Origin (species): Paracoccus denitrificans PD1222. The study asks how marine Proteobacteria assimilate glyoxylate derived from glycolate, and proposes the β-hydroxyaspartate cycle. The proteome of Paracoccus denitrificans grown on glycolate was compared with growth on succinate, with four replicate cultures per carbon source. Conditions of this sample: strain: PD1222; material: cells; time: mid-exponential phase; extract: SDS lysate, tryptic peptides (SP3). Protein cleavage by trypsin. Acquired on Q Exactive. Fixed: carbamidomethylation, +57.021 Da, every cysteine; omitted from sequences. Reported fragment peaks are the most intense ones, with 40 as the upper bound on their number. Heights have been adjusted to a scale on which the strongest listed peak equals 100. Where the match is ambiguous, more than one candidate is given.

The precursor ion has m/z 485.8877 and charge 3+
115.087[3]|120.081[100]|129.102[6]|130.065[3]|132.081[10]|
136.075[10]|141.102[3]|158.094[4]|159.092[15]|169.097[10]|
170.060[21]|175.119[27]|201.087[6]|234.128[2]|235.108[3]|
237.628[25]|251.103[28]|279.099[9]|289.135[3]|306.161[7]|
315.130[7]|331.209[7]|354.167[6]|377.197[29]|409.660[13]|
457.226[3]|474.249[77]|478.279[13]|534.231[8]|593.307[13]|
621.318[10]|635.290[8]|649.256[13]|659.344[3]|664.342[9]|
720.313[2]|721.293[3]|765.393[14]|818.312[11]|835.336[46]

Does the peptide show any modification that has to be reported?
Nope.

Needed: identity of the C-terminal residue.
That is arginine (R).

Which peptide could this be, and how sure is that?
WDRDFDFPAMR
Chance of being right: 0.99

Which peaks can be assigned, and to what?
120.081 [imm F], 141.102 [PA-28 internal], 158.094 [y1-17], 159.092 [imm W], 169.097 [PA internal], 175.119 [y1], 237.628 [y4(2+)], 289.135 [y2-17], 306.161 [y2], 377.197 [y3], 409.660 [b6-17(2+)], 457.226 [y4-17], 474.249 [y4], 534.231 [DRDF internal], 621.318 [y5], 635.290 [y10(2+)], 720.313 [b5], 818.312 [b6-17], 835.336 [b6]
Looks chimeric with: DYAENVTADFGVR, 3+, precursor 486.23. Ions: 279.099 [b2], 331.209 [y3], 478.279 [y4], 593.307 [y5], 664.342 [y6], 765.393 [y7]